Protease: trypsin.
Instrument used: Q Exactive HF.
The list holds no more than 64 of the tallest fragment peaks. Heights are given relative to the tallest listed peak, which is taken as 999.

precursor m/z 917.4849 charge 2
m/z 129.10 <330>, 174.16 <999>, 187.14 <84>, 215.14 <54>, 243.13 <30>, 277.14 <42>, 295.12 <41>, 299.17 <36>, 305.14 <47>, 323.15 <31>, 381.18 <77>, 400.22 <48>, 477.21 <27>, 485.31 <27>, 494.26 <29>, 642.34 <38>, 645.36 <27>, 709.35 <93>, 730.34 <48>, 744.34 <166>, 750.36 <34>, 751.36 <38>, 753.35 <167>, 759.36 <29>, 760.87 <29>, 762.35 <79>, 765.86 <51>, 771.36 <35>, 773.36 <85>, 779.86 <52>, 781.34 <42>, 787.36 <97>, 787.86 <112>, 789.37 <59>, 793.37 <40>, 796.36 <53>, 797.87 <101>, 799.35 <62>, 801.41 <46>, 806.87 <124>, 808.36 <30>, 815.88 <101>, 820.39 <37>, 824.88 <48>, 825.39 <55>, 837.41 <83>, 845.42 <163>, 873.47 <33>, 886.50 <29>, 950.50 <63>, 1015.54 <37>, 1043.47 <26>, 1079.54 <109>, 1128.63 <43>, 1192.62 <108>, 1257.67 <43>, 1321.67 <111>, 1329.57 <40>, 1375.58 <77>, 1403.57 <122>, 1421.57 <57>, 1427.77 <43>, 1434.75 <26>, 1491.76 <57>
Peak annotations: y(3) (381.18); y(4) (494.26); y(6) (709.35); y(7) (837.41); y(8) (950.50); y(9) (1079.54); y(10) (1192.62); y(11) (1321.67); y(12) (1434.75); y(13) (1491.76); b(2) (215.14); b(4) (400.22); b(6) (642.34); y(1)-18 (129.10); y(6)-64 (645.36); y(7)-17 (820.39); y(8)-64 (886.50); y(9)-64 (1015.54); y(10)-64 (1128.63); y(11)-64 (1257.67); y(13)-64 (1427.77); y(14)-18^2 (801.41); a(2) (187.14); int IQG (299.17)
Match: TIQGLEIELQSQLSM[+15.9949]K (low); alternatively TLQGLEIELQSQLSM[+15.9949]K (low)